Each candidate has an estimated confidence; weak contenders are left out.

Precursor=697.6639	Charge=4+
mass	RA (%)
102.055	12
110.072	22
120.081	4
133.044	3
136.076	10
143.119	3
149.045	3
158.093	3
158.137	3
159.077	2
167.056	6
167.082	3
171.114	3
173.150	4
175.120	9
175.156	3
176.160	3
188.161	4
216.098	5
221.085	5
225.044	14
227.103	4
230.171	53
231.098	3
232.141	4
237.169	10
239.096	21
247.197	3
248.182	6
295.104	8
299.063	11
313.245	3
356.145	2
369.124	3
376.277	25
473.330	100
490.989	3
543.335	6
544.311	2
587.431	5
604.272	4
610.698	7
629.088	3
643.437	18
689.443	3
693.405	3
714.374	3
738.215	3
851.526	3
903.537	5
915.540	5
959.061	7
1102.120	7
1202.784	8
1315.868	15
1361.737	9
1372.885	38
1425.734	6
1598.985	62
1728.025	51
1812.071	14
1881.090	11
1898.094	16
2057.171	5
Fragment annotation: Imm-E (102.055), LG-CO internal (143.119), SA internal (159.077), LG internal (171.114), SAG internal (216.098), PE internal (227.103), whole tag (230.171), ET internal (231.098), y2(2+) (237.169), PEE internal (356.145), y1 (376.277), y2 (473.330), b1 (587.431), y4 (643.437), p-NH3(4+) (693.405), b7 (1202.784), b8 (1315.868), b9 (1372.885), b11 (1598.985), b12 (1728.025), b14-H2O (1898.094)
Peptide candidates:
- [TMT6plex]-K[TMT6plex]PRPPPALGPEETSASAGLPK[TMT6plex] 0.90
Mods: a TMT 6/10/11-plex tag on the N-terminus, a TMT 6/10/11-plex tag on K1 and a TMT 6/10/11-plex tag on K21
Precursor error: +0.1 ppm
Species: Homo sapiens
Precursor neutral mass: 2786.626 Da

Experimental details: The biological material was derived from Homo sapiens. Proteins were proteolysed with trypsin. The instrument was Q Exactive HF-X. Where isotope peaks gave a fragment's charge, it was converted to its singly charged m/z.